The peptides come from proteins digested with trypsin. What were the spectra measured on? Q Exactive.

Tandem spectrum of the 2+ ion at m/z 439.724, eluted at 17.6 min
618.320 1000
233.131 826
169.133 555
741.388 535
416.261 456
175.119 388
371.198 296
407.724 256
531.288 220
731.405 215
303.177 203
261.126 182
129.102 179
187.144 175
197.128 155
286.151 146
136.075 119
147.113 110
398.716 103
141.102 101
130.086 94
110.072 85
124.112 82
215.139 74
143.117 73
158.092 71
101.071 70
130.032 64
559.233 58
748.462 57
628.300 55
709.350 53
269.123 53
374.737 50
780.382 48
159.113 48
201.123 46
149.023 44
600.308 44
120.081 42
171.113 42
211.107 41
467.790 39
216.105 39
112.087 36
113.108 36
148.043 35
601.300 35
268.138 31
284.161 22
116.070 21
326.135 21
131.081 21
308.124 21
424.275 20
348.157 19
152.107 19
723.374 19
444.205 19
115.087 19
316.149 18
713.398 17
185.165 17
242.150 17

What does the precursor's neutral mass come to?
(m/z − 1.00728) × 2 = 877.433 Da.

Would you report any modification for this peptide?
Yes. Modification list: oxidation on M1.

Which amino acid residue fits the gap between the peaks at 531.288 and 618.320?
A gap of 87.032 fits serine (S), residue mass 87.032.

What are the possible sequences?
M[Oxidation]LSDIQR
Reliability: 99%
Alternatives: n/a

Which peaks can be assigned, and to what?
618.32 → y5
233.13 → a2
416.26 → y3
175.12 → y1
407.72 → precursor-CH4SO 2+
531.29 → y4
731.41 → y6
303.18 → y2
261.13 → b2
197.13 → b2-CH4SO
286.15 → y2-NH3
158.09 → y1-NH3
101.07 → imm Q
201.12 → int(LS)
600.31 → y5-H2O
112.09 → imm R-NH3
601.30 → y5-NH3
284.16 → b3-CH4SO
348.16 → b3
444.21 → int(SDIQ)
316.15 → int(LSD)
713.40 → y6-H2O
242.15 → int(IQ)

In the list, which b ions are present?
b2 and b3.

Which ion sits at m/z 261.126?
Peak at m/z 261.126, assigned b2: the first 2 residues (ML), charge 1+.